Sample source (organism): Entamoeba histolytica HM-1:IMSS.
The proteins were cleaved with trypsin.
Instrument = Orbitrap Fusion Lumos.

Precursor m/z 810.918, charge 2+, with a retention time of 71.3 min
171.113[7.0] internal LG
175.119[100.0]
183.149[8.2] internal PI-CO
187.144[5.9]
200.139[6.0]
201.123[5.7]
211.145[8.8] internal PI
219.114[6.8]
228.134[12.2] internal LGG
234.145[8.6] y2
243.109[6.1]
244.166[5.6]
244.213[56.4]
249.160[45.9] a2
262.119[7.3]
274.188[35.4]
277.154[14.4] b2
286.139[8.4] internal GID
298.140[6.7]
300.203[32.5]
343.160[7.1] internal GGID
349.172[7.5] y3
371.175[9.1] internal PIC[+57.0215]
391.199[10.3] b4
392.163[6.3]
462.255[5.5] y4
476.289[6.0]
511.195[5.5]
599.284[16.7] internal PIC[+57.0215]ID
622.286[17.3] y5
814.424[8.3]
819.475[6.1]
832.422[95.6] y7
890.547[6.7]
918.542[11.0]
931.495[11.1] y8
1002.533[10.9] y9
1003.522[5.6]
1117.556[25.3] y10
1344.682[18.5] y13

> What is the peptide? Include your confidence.
YLGGIDAVPIC[+57.0215]IDSK
Estimated probability: 0.99

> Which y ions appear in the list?
y2, y3, y4, y5, y7, y8, y9, y10 and y13.